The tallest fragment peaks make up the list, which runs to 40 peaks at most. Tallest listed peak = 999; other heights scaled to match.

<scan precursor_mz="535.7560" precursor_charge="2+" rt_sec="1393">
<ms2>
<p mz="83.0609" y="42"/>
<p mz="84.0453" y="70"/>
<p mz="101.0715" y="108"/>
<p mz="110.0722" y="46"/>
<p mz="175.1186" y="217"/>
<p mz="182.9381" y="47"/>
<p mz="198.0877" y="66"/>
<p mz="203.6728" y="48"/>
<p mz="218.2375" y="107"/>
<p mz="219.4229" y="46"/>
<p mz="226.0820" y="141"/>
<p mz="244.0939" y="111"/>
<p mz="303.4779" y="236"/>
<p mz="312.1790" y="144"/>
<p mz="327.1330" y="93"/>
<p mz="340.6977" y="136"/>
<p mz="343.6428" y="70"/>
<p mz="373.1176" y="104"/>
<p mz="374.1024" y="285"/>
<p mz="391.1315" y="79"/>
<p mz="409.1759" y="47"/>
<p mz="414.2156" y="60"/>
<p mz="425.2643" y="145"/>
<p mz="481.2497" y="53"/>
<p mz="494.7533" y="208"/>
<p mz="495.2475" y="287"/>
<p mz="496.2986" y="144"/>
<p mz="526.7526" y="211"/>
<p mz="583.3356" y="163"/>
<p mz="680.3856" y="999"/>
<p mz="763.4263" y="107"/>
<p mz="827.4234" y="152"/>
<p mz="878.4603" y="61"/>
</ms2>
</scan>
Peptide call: QDM(ox)PSALHR, 99%
Mods: oxidation on M3 | Calculated mass: 1069.4975 Da | Mass error: -0.0 ppm | Share of listed intensity explained: 73% | Protein: Vinculin (Vinc, O46037) | Organism: Drosophila melanogaster | Measured neutral mass: 1069.497 Da | Residues whose order the peaks leave open: Q1-D2
Ions assigned: 84.05 = Imm-Q-NH3, 101.07 = a1+, 110.07 = Imm-H, 175.12 = y1+, 226.08 = b2-H2O+, 244.09 = b2+, 312.18 = y2+, 327.13 = b3-CH4SO+, 340.70 = y6++, 373.12 = b3-H2O+, 374.10 = b3-NH3+, 391.13 = b3+, 414.22 = y7++, 425.26 = y3+, 496.30 = y4+, 526.75 = precursor-H2O++, 583.34 = y5+, 680.39 = y6+, 763.43 = y7-CH4SO+, 827.42 = y7+

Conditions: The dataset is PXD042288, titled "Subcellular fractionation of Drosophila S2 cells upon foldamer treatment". Organism of origin: Drosophila melanogaster. Recorded for this sample: material: cultured cells; medium: Schneider's Drosophila medium; time: 48 h. Digested with trypsin. Tandem mass spectra were obtained on Q Exactive HF by means of HCD fragmentation.